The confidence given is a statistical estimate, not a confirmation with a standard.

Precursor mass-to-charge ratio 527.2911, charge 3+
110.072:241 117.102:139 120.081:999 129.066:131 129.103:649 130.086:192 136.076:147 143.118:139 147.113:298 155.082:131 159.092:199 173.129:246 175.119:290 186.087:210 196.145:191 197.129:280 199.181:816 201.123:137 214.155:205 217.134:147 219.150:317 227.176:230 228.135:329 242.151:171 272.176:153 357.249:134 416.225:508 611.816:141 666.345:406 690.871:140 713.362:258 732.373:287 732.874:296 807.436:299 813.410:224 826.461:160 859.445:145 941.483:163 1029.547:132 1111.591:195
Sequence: VQLQGLDLSHNSLR
Estimated confidence: 0.90
Chemical formula: C67H114N22O22 | Monoisotopic mass: 1578.8478 Da | Precursor mass error: +2.3 ppm | Cleavages seen: 6 of 13 | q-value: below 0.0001 | Stretches of unproven order: V1-Q2, L3-Q4, G5-L6, S9-L13
Fragment assignments:
228.135 b2
175.119 y1
713.362 y6
110.072 immonium H
1111.591 y10
941.483 y8
826.461 y7
611.816 y11-17^2+

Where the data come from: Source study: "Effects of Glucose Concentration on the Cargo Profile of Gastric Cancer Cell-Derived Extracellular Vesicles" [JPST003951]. The sample comes from Mus musculus. The study asks how glucose availability shapes the cargo of extracellular vesicles released by gastric cancer cells. GAN-KP mouse gastric cancer cells were cultured in normal glucose, high glucose or long-term high glucose (a model of chronic diabetes), and EVs from the conditioned media were profiled by proteomics and transcriptomics. EVs isolated from conditioned media of GAN-KP cells; proteins analysed by LC-MS/MS on a Q Exactive and searched against SwissProt Mus musculus. Digestion of the proteins employed trypsin. The data come from Q Exactive.